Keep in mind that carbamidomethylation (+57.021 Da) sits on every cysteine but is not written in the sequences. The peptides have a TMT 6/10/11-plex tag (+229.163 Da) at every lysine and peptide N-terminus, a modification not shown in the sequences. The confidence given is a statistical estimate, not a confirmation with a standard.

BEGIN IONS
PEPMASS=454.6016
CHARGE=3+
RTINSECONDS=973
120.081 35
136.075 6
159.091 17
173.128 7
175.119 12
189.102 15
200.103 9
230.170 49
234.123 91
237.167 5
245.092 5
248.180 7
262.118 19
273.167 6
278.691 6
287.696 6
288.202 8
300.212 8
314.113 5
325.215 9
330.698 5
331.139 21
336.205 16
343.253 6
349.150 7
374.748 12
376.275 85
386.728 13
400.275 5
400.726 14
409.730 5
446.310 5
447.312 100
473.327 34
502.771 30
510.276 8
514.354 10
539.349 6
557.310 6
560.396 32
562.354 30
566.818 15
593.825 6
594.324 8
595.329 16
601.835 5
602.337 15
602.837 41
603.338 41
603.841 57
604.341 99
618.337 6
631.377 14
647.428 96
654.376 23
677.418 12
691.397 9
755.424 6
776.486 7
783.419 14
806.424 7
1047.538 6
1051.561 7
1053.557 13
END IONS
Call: LGRDEWK
Probability: 0.99
PTMs: only the fixed ones
Chemical formula: C56[13C]8H102N14[15N]2O16
Backbone bonds with an ion: 6 of 6
Taxon: Chaetomium thermophilum
Residues whose order the peaks leave open: none
Fragment ions: immonium W = 159.091, whole tag = 230.170, y2-17^2 = 273.167, b3^2 = 278.691, b4^2 = 336.205, b1 = 343.253, y1 = 376.275, b2 = 400.275, b5^2 = 400.726, y6^2 = 510.276, b3-17 = 539.349, y2 = 562.354, b4-17 = 654.376, y3 = 691.397, b5-17 = 783.419, y4 = 806.424

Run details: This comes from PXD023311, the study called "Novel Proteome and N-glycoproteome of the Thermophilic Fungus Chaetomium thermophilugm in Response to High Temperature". The sample under study is from Thermochaetoides thermophila. Experimental condition: strain: CGMCC 3.17990; material: mycelium; medium: CCM medium; time: 3 days growth; temperature: 30, 50 and 55 °C mixed in one TMT set; fraction: 7. Proteolysis: trypsin. Recorded with HCD fragmentation (instrument: Q Exactive Plus).